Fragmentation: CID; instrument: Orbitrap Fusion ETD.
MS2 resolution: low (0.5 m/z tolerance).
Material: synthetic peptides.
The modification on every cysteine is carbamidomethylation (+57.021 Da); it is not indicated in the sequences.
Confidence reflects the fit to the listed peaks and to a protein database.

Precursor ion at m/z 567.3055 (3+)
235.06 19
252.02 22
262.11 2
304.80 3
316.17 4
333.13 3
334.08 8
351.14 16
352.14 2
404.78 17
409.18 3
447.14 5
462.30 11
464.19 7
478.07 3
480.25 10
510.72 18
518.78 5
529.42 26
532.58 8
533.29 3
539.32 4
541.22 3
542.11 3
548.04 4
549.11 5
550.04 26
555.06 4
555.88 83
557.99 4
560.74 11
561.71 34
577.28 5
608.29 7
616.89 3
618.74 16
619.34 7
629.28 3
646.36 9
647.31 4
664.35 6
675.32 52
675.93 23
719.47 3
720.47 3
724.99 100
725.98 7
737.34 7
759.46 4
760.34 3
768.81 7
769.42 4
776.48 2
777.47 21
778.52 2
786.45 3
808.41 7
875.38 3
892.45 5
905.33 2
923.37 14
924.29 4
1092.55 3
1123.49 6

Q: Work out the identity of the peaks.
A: 235.06 (b2-NH3); 252.02 (b2); 262.11 (y2); 334.08 (b3-NH3); 351.14 (b3); 352.14 (b3 13C); 404.78 (y7^2); 409.18 (y3); 462.30 (y8^2); 464.19 (b4); 480.25 (y4); 529.42 (y14^3); 577.28 (b5); 608.29 (y5); 618.74 (y11^2); 646.36 (b12^2 or b6-H2O); 664.35 (b6); 675.32 (y12^2); 724.99 (y13^2); 737.34 (y6); 759.46 (b7-H2O); 777.47 (b7 or b14^2); 808.41 (y7); 875.38 (b8-NH3); 892.45 (b8); 923.37 (y8); 924.29 (y8 13C); 1092.55 (b10); 1123.49 (y10)

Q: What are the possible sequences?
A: NHVIISIDAEKAFDK
Conf.: almost certain
Alternative assignments: none close

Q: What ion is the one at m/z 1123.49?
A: The peak at m/z 1123.49 is the ion y10, which here means the last 10 residues (SIDAEKAFDK), charge 1+.

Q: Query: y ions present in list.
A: y2, y3, y4, y5, y6, y7, y8, y10, y11, y12, y13 and y14.

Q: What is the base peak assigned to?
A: Assignment for m/z 724.99: y13^2, i.e. the last 13 residues (VIISIDAEKAFDK), charge 2+.